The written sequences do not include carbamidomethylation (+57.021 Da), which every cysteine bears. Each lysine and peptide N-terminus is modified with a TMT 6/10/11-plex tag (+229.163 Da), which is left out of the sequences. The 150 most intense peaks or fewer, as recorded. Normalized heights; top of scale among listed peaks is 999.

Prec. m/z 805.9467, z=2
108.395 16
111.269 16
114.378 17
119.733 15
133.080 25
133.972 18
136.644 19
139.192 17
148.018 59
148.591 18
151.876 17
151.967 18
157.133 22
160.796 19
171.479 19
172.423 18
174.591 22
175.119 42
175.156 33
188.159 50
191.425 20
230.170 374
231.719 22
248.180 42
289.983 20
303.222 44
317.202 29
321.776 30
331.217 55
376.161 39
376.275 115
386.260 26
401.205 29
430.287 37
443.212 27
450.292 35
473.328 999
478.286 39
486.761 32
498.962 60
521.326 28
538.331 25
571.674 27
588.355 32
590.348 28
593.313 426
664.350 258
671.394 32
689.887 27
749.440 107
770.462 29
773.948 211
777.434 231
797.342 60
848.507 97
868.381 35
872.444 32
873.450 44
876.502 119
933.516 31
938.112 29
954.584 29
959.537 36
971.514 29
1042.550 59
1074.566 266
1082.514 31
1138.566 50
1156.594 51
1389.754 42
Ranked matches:
1) TFDAIVM[Oxidation]DPK, almost certain
Modifications: oxidation on M7; Molecular formula: C67[13C]8H121N13[15N]2O21S; Intensity explained: 71%; Bonds covered: 9 of 9; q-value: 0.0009; Protein match: Protein disulfide-isomerase A4 (Pdia4, P08003); Residues: 527-536; Protein's organism: Mus musculus; Neutral mass: 1609.879 Da; Stretches of unproven order: none
Explained peaks: 230.170 (whole tag), 303.222 (a1+), 331.217 (b1+), 376.275 (y1+), 450.292 (a2+), 473.328 (y2+), 478.286 (b2+), 588.355 (y3+), 593.313 (b3+), 664.350 (b4+), 671.394 (y4-CH4SO+), 749.440 (a5+), 770.462 (y5-CH4SO+), 773.948 (precursor-CH4SO++), 777.434 (b5+), 848.507 (a6+), 876.502 (b6+), 954.584 (y7-CH4SO+), 959.537 (b7-CH4SO+), 1074.566 (b8-CH4SO+), 1138.566 (b8+)

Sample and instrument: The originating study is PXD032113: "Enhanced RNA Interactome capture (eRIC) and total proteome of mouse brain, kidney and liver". Material from Mus musculus was analysed. Sample conditions: strain: C57BL/6J; genotype: wild type. enzyme=trypsin. Measurements were performed with Orbitrap Fusion Lumos as the instrument.